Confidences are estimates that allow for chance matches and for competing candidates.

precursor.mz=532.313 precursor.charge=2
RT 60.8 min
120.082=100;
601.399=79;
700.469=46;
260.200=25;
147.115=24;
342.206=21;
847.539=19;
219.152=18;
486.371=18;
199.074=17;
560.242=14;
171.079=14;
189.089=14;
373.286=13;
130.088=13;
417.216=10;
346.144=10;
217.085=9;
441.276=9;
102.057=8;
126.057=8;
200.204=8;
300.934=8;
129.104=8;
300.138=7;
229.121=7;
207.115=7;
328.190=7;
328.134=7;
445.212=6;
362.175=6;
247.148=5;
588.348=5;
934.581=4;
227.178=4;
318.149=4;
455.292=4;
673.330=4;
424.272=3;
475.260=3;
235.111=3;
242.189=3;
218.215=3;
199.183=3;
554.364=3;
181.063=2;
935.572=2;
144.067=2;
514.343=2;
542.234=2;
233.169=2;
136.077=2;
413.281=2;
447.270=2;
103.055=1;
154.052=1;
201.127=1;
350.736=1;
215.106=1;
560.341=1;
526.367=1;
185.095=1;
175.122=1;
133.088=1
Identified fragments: a1 (102.057) | immonium F (120.082) | y1-H2O (129.104) | y1-NH3 (130.088) | y1 (147.115) | a2 (189.089) | b2-H2O (199.074) | internal LL-CO (199.183) | internal DL-CO (201.127) | internal SF-CO (207.115) | internal VD (215.106) | b2 (217.085) | internal FV-CO (219.152) | internal LL (227.178) | internal DL (229.121) | internal SF (235.111) | y2-H2O (242.189) | internal FV (247.148) | y2 (260.200) | internal VDL (328.190) | internal DLL (342.206) | b3-H2O (346.144) | y6 2+ (350.736) | internal FVD (362.175) | y3 (373.286) | y7 2+ (424.272) | internal VDLL (441.276) | b4-H2O (445.212) | internal DLLI (455.292) | internal FVDL (475.260) | y4 (486.371) | b5-H2O (560.242) | y5 (601.399) | b6-H2O (673.330) | y6 (700.469) | y7 (847.539) | y8 (934.581)
Peptide candidates:
#1 ESFVDLLIK (prob. 99%)
Chemical formula: C50H82N10O15
Calculated monoisotopic mass: 1062.5961 Da
Share of listed intensity explained: 84%
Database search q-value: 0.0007

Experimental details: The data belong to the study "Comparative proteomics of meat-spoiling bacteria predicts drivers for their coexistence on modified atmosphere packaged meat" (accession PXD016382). Experimental condition: material: bacterial cells; medium: meat simulation medium; time: exponential growth phase. The peptides result from digestion with trypsin. Which instrument and fragmentation? Q Exactive HF-X and HCD.